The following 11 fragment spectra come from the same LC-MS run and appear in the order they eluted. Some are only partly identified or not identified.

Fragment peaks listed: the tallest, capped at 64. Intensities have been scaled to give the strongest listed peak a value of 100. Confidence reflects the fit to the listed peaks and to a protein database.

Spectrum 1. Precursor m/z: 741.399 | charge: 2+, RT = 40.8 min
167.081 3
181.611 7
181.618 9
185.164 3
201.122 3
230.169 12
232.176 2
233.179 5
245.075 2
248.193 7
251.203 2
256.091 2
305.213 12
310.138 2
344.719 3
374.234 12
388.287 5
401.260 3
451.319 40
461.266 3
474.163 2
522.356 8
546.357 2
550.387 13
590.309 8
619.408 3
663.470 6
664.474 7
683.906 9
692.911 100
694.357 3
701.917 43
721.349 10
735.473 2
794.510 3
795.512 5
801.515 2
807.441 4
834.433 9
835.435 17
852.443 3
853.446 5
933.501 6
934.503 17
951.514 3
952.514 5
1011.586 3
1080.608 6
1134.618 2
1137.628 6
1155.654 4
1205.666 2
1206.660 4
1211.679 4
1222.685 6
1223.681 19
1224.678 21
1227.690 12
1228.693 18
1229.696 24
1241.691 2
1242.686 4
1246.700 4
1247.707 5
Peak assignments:
mz,ion
451.319,y1
550.387,y2
663.470,y3
794.510,y4
461.266,b2-H3PO4
590.309,b3-H3PO4
721.349,b4-H3PO4
834.433,b5-H3PO4
933.501,b6-H3PO4
305.213,tag ion
Interpretation: (tmtpro)-S(ph)SEMLVK(tmtpro)
P(correct): 0.90
Not ruled out: (tmtpro)-SS(ph)EMLVK(tmtpro), 0.10
The fragments leave the site open.
Elemental formula: C49[13C]14H111N10[15N]4O21PS
Calculated mass: 1480.7858 Da
Precursor neutral mass: 1480.783 Da

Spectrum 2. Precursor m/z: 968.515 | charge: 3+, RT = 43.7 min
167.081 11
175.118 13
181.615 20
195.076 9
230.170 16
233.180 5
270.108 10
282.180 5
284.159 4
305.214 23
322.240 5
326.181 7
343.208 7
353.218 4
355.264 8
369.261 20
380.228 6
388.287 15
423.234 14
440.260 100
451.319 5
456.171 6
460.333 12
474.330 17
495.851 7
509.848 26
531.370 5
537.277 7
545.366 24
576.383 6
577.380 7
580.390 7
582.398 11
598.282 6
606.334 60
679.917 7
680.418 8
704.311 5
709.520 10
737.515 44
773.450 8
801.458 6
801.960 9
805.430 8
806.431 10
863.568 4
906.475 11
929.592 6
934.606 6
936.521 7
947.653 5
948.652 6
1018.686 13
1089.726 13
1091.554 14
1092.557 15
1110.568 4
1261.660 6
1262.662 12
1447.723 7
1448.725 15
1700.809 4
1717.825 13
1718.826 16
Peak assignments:
mz,ion
175.118,y1
343.208,y3
440.260,y4
704.311,y6
737.515,b1
369.261,b1²⁺
947.653,b3
474.330,b3²⁺
1018.686,b4
509.848,b4²⁺
1089.726,b5
545.366,b5²⁺
679.917,b8²⁺
801.458,b11²⁺
326.181,y3-NH3
423.234,y4-NH3
606.334,y6-H3PO4
805.430,y8-H3PO4
906.475,y9-H3PO4
1091.554,y11-H3PO4
1261.660,y13-H3PO4
1447.723,y15-H3PO4
709.520,a1
270.108,int(PGD)
282.180,int(PLA)
353.218,int(PLAA)
456.171,int(PGDGE)
305.214,tag ion
680.418,b8²⁺ 13C
801.960,b11²⁺ 13C
948.652,b3 13C
1092.557,y11-H3PO4 13C
Interpretation: (tmtpro)-K(tmtpro)PLAAPGDGEGLGQTAQPS(ph)PPAR
P(correct): 0.99
Elemental formula: C111[13C]14H206N31[15N]4O41P
Calculated mass: 2902.5199 Da
Precursor neutral mass: 2902.523 Da

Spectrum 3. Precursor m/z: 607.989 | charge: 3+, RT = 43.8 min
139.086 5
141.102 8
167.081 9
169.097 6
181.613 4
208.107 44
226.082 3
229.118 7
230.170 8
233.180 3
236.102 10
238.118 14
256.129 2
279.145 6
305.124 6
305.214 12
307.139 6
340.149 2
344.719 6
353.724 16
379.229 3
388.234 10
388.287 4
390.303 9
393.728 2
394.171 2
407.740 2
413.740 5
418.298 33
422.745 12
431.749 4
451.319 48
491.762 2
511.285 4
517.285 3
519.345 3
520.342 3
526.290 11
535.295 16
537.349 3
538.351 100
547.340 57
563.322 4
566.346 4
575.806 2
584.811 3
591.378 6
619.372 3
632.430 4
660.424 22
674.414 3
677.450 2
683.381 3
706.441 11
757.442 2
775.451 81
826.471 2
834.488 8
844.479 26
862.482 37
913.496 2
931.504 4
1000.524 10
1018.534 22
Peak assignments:
mz,ion
451.319,y1
538.351,y2
706.441,y4
353.724,y4²⁺
418.298,b1
547.340,b2
660.424,b3
775.451,b4
862.482,b5
520.342,y2-H2O
591.378,y3-H2O
344.719,y4-H2O²⁺
388.234,y5-H3PO4²⁺
431.749,y6-H3PO4²⁺
757.442,b4-H2O
844.479,b5-H2O
931.504,b6-H2O
1018.534,b7-H3PO4
390.303,a1
519.345,a2
632.430,a3
834.488,a5
141.102,int(PA-CO)
169.097,int(PA)
229.118,int(LD)
238.118,int(PAS-H2O)
256.129,int(PAS)
305.214,tag ion
Interpretation: (tmtpro)-IELDSSS(ph)PASK(tmtpro)
P(correct): 0.90
Not ruled out: (tmtpro)-IELDSS(ph)SPASK(tmtpro), 0.10
The fragments leave the site open.
Elemental formula: C63[13C]14H131N14[15N]4O29P
Calculated mass: 1820.9418 Da
Precursor neutral mass: 1820.945 Da

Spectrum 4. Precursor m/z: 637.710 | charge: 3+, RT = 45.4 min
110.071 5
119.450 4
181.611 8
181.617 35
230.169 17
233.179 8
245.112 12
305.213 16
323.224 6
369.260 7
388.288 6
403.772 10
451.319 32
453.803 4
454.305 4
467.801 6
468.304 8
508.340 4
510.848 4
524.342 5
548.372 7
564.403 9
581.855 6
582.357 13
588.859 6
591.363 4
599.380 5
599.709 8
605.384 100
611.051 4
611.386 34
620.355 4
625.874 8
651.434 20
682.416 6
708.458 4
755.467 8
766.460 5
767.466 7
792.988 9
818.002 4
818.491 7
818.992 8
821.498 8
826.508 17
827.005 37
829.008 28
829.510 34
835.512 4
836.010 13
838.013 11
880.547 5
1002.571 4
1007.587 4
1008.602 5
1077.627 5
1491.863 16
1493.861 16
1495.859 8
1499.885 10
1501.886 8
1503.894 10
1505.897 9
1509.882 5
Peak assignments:
mz,ion
451.319,y1
564.403,y2
651.434,y3
766.460,y4
369.260,b1²⁺
403.772,b2-H3PO4²⁺
467.801,b3-H3PO4²⁺
524.342,b4-H3PO4²⁺
581.855,b5-H3PO4²⁺
305.213,tag ion
Interpretation: (tmtpro)-K(tmtpro)S(ph)QLDSLK(tmtpro)
P(correct): 0.90
Elemental formula: C63[13C]21H147N14[15N]6O26P
Calculated mass: 1910.1060 Da
Precursor neutral mass: 1910.108 Da

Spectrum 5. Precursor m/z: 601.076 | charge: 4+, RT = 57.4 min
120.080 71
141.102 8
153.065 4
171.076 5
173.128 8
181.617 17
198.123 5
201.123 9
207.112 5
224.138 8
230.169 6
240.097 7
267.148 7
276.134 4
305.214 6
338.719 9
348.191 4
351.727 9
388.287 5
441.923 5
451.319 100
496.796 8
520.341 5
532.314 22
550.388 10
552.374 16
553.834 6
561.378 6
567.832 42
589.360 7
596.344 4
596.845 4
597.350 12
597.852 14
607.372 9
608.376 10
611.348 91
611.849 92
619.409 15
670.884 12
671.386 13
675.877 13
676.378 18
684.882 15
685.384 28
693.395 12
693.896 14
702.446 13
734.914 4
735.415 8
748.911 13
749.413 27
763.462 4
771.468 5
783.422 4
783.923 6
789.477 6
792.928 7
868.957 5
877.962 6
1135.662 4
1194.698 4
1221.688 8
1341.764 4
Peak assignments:
mz,ion
451.319,y1
550.388,y2
496.796,b6²⁺
532.314,b7²⁺
567.832,b8²⁺
1221.688,b9
611.348,b9²⁺
684.882,b10²⁺
748.911,b11²⁺
619.409,y3-H3PO4
675.877,b10-H2O²⁺
783.422,b12-H2O²⁺
173.128,int(TV-CO)
201.123,int(TV)
276.134,int(FQ)
348.191,int(FTV)
120.080,Imm-F
305.214,tag ion
611.849,b9²⁺ 13C
676.378,b10-H2O²⁺ 13C
783.923,b12-H2O²⁺ 13C
Interpretation: (tmtpro)-SRPFTVAASFQSTS(ph)VK(tmtpro)
P(correct): 0.70
Not ruled out: (tmtpro)-SRPFTVAASFQS(ph)TSVK(tmtpro), 0.25
The fragments leave the site open.
Precursor neutral mass: 2400.275 Da

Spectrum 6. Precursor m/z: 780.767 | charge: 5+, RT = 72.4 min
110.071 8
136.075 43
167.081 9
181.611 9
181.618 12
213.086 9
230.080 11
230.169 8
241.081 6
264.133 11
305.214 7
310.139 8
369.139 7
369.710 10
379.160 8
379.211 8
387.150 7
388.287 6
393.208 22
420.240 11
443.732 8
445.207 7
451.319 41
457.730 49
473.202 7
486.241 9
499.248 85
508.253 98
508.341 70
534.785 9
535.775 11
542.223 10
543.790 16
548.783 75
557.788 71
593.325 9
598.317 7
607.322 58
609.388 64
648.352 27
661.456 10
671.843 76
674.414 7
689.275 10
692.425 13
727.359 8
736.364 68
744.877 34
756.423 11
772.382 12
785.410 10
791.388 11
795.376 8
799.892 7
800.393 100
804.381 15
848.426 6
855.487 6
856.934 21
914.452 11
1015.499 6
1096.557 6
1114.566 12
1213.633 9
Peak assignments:
mz,ion
451.319,y1
508.341,y2
609.388,y3
756.423,y4
804.381,y11²⁺
420.240,b1
648.352,b3
785.410,b4
393.208,b4²⁺
914.452,b5
457.730,b5²⁺
1015.499,b6
508.253,b6²⁺
1114.566,b7
557.788,b7²⁺
1213.633,b8
607.322,b8²⁺
671.843,b9²⁺
736.364,b10²⁺
800.393,b11²⁺
856.934,b12²⁺
692.425,y4-CH4SO
369.710,y4-H2O²⁺
855.487,y5-CH4SO
772.382,y11-CH4SO²⁺
795.376,y11-H2O²⁺
499.248,b6-H2O²⁺
1096.557,b7-H2O
548.783,b7-H2O²⁺
598.317,b8-H2O²⁺
727.359,b10-H2O²⁺
791.388,b11-H2O²⁺
848.426,b12-NH3²⁺
213.086,int(PD)
310.139,int(PPD)
369.139,int(EEQ-H2O)
387.150,int(EEQ)
473.202,int(PPDY)
689.275,int(PPDYSE)
110.071,Imm-H
136.075,Imm-Y
305.214,tag ion
Interpretation: (tmtpro)-DIDHETVVEEQIIGENS(ph)PPDYSEYM(ox)TGK(tmtpro)
P(correct): 0.85
Not ruled out: (tmtpro)-DIDHETVVEEQIIGENSPPDY(ph)SEYM(ox)TGK(tmtpro), 0.05
The fragments leave the site open.
Elemental formula: C153[13C]14H258N35[15N]4O63PS
Calculated mass: 3898.7993 Da
Precursor neutral mass: 3898.799 Da

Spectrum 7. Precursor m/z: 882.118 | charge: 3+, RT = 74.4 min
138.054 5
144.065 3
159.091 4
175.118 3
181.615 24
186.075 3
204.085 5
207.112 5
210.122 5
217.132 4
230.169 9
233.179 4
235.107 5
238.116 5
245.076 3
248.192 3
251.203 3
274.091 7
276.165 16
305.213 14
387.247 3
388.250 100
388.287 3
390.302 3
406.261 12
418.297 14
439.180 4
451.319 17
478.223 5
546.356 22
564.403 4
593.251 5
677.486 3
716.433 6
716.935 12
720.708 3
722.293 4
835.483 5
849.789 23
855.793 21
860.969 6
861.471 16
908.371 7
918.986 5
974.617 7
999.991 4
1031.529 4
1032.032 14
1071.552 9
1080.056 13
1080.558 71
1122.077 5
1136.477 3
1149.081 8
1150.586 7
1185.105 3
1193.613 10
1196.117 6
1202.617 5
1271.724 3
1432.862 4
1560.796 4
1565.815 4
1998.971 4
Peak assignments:
mz,ion
451.319,y1
564.403,y2
677.486,y3
974.617,y6
716.433,y10²⁺
860.969,y12²⁺
1031.529,y15²⁺
1080.056,y16²⁺
1071.552,y16-NH3²⁺
305.213,tag ion
Interpretation: (tmtpro)-T(ph)PPEDC(cam)EGPFRPAEILK(tmtpro)
P(correct): 0.90
Elemental formula: C102[13C]14H185N24[15N]4O37PS
Calculated mass: 2643.3265 Da
Precursor neutral mass: 2643.332 Da

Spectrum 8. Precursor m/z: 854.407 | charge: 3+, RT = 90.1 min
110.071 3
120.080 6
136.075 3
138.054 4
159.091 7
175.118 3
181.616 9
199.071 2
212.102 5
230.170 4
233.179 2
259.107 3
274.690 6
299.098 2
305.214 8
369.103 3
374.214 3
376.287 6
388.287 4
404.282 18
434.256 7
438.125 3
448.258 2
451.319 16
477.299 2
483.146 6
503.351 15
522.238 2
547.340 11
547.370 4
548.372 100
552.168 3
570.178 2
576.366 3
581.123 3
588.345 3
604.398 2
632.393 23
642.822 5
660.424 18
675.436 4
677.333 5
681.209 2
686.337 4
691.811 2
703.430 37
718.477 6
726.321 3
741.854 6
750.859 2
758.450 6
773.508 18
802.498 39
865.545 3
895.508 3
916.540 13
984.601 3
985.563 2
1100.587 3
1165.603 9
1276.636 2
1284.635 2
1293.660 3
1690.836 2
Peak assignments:
mz,ion
451.319,y1
548.372,y2
274.690,y2²⁺
718.477,y4
865.545,y5
404.282,b1
503.351,b2
632.393,b3
703.430,b4
802.498,b5
916.540,b6
985.563,b7-H3PO4
1100.587,b8-H3PO4
376.287,a1
604.398,a3
675.436,a4
120.080,Imm-F
305.214,tag ion
Interpretation: (tmtpro)-VVEAVNS(ph)DS(ph)DSEFGIPK(tmtpro)
P(correct): 0.75
Not ruled out: (tmtpro)-VVEAVNS(ph)DSDS(ph)EFGIPK(tmtpro), 0.15; (tmtpro)-VVEAVNSDS(ph)DS(ph)EFGIPK(tmtpro), 0.10
The fragments leave the site open.
Precursor neutral mass: 2560.199 Da

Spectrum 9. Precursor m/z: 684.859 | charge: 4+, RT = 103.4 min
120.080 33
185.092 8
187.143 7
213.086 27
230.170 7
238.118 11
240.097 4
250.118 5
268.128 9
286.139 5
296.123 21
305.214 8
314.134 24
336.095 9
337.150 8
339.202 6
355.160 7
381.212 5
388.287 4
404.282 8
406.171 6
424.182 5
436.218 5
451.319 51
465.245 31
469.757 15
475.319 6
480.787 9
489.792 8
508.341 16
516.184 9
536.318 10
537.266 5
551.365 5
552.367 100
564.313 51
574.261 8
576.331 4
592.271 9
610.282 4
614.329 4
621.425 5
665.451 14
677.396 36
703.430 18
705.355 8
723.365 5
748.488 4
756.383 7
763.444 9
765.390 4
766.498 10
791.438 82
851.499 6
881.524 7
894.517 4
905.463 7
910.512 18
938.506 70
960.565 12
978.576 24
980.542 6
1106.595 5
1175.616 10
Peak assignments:
mz,ion
451.319,y1
552.367,y2
665.451,y3
766.498,y4
881.524,y5
978.576,y6
489.792,y6²⁺
465.245,b1
564.313,b2
677.396,b3
791.438,b4
938.506,b5
1106.595,b7
748.488,y4-H2O
960.565,y6-H2O
480.787,y6-H2O²⁺
1175.616,b8-H3PO4
536.318,a2
763.444,a4
910.512,a5
185.092,int(PD-CO)
213.086,int(PD)
268.128,int(PTS-H2O)
286.139,int(PTS)
296.123,int(PDT-H2O)
314.134,int(PDT)
336.095,int(PAS(ph))
120.080,Imm-F
305.214,tag ion
Interpretation: (tmtpro)-C(cam)VLNFPAS(ph)PTSSIPDTLTK(tmtpro)
P(correct): 0.70
Not ruled out: (tmtpro)-C(cam)VLNFPASPTSS(ph)IPDTLTK(tmtpro), 0.10; (tmtpro)-C(cam)VLNFPASPTS(ph)SIPDTLTK(tmtpro), 0.10; (tmtpro)-C(cam)VLNFPASPT(ph)SSIPDTLTK(tmtpro), 0.05
The fragments leave the site open.
Precursor neutral mass: 2735.407 Da

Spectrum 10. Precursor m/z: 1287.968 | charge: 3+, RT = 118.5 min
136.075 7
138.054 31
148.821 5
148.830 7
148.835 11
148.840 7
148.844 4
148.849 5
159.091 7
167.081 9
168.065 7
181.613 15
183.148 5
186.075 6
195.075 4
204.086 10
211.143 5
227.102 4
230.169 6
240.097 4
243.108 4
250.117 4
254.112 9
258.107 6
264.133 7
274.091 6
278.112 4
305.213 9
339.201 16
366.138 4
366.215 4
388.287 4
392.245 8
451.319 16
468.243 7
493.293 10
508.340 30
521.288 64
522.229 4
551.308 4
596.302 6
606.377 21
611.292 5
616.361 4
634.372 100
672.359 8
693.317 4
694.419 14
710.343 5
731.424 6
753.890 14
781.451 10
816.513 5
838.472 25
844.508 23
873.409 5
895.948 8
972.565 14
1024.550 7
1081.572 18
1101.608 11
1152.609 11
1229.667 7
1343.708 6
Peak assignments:
mz,ion
451.319,y1
508.340,y2
694.419,y3
781.451,y4
838.472,y5
1024.550,y6
1081.572,y7
1152.609,y8
895.948,y15²⁺
392.245,b1
521.288,b2
634.372,b3
731.424,b4
844.508,b5
972.565,b6
1101.608,b7
1229.667,b8
1343.708,b9
339.201,y3-NH3²⁺
616.361,b3-H2O
493.293,a2
606.377,a3
816.513,a5
183.148,int(IP-CO)
211.143,int(IP)
240.097,int(QE-H2O)
243.108,int(QN)
250.117,int(NY-CO)
258.107,int(QE)
278.112,int(NY)
468.243,int(PLQE)
596.302,int(PLQEQ)
710.343,int(PLQEQN)
136.075,Imm-Y
159.091,Imm-W
305.213,tag ion
Interpretation: (tmtpro)-SEIPLQEQNYLAVDS(ph)PPSGGGWAGWGSWGK(tmtpro)
P(correct): 0.95
Elemental formula: C160[13C]14H256N39[15N]4O54P
Calculated mass: 3860.8697 Da
Precursor neutral mass: 3860.882 Da

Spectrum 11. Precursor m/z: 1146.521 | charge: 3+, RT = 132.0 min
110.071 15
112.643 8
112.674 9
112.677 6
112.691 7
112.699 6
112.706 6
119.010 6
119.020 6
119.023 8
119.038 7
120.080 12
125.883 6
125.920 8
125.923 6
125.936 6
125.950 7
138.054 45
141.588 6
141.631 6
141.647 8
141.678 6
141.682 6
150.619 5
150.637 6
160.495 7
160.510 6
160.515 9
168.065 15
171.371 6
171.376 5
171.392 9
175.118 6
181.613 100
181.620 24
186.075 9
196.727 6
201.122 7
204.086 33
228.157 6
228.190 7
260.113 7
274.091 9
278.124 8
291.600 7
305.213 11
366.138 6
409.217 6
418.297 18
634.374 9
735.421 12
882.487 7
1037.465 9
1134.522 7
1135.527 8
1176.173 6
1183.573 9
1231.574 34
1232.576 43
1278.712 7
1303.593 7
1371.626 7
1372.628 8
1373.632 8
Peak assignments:
mz,ion
175.118,y1
409.217,y3
1037.465,y8
1134.522,y9
1231.574,y10
418.297,b1
634.374,b3
735.421,b4
882.487,b5
1183.573,b8
1371.626,y12-H3PO4
110.071,Imm-H
120.080,Imm-F
305.213,tag ion
1135.527,y9 13C
1232.576,y10 13C
1372.628,y12-H3PO4 13C
1373.632,y12-H3PO4 13C2
Interpretation: (tmtpro)-ISETFGEDLDC(cam)FLHAS(ph)PPPC(cam)IEESFR
P(correct): 0.90
Elemental formula: C142[13C]7H223N34[15N]2O51PS2
Calculated mass: 3436.5318 Da
Precursor neutral mass: 3436.541 Da

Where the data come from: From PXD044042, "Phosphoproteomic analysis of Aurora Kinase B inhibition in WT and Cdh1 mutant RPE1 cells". Organism of origin: Homo sapiens. Sample details: strain: RPE1; material: cells; tmt mix: wild type and Cdh1 mutant, barasertib and untreated. Proteolytic enzyme: trypsin. Instrument: Orbitrap Eclipse; fragmentation: HCD.